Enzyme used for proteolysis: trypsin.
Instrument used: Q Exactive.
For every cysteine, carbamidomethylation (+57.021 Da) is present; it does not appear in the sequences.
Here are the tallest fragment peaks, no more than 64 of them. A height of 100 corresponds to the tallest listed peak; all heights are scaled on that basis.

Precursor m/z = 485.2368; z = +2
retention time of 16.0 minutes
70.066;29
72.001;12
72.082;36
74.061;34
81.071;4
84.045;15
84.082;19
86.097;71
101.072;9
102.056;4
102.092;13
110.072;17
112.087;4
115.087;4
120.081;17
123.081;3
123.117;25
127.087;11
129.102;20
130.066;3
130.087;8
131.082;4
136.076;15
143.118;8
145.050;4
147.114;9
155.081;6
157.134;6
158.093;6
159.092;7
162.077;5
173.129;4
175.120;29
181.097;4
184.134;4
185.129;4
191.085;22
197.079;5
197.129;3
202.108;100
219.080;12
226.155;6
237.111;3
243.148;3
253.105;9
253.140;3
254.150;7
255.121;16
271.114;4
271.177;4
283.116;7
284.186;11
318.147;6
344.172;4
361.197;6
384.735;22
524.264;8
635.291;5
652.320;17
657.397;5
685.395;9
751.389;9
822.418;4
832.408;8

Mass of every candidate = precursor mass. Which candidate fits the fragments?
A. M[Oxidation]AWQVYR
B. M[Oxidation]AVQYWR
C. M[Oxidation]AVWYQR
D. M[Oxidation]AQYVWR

B, namely M[Oxidation]AVQYWR. The counts of b and y ions that match are 4 for A, 8 for B, 6 for C and 5 for D.

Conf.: 99%
Peak identities:
  175.120 y1
  361.197 y2
  524.264 y3
  652.320 y4
  751.389 y5
  822.418 y6
  219.080 b2
  318.147 b3
  158.093 y1-NH3
  344.172 y2-NH3
  635.291 y4-NH3
  155.081 b2-CH4SO
  254.150 b3-CH4SO
  191.085 a2
  72.082 imm V
  84.045 imm Q-NH3
  101.072 imm Q
  112.087 imm R-NH3
  136.076 imm Y
  159.092 imm W